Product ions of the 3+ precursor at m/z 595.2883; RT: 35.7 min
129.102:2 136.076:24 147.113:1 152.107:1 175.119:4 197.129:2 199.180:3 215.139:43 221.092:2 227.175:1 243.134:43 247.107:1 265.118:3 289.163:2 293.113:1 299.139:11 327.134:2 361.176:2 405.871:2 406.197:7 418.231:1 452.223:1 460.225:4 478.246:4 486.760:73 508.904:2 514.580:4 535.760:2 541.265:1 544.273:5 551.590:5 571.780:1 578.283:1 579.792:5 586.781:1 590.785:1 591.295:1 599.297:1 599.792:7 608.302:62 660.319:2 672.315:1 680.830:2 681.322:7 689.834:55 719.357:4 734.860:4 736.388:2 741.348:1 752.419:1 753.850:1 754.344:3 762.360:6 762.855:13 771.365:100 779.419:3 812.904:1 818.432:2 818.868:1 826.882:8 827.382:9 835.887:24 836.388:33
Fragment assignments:
m/z 136.08: immonium Y
m/z 175.12: y1
m/z 215.14: a2
m/z 221.09: internal YG
m/z 243.13: b2
m/z 265.12: internal EY-CO
m/z 289.16: y2
m/z 293.11: internal EY
m/z 299.14: internal YY-CO
m/z 327.13: internal YY
m/z 406.20: b3
m/z 418.23: y6^2
m/z 460.23: y11^3
m/z 478.25: y7-NH3^2
m/z 486.76: y7^2
m/z 514.58: y12^3
m/z 535.76: y8-NH3^2
m/z 544.27: y8^2
m/z 579.79: y9^2
m/z 591.30: y4-NH3
m/z 599.30: y10-H2O^2
m/z 599.79: y10-NH3^2
m/z 608.30: y10^2
m/z 680.83: y11-H2O^2
m/z 681.32: y11-NH3^2
m/z 689.83: y11^2
m/z 719.36: y5-NH3
m/z 736.39: y5
m/z 762.36: y12-H2O^2
m/z 762.86: y12-NH3^2
m/z 771.37: y12^2
m/z 818.43: y6-NH3
m/z 826.88: y13-H2O^2
m/z 827.38: y13-NH3^2
m/z 835.89: y13^2
m/z 836.39: y13^2 M+1
Likeliest peptide: LEYYGADHVQYRNR (prob. 99%)
Mods: none
Calculated mass: 1782.8438 Da
Bond coverage: 11 of 13
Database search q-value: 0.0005
Residues the ladder does not order: Q10-R12

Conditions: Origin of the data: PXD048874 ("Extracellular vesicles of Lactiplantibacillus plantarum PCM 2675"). Sample details: organism: Lactiplantibacillus plantarum; strain: PCM 2675; material: extracellular vesicles; medium: MRS agar. Peptides were generated by digestion with trypsin. The instrument in this experiment was Q Exactive HF.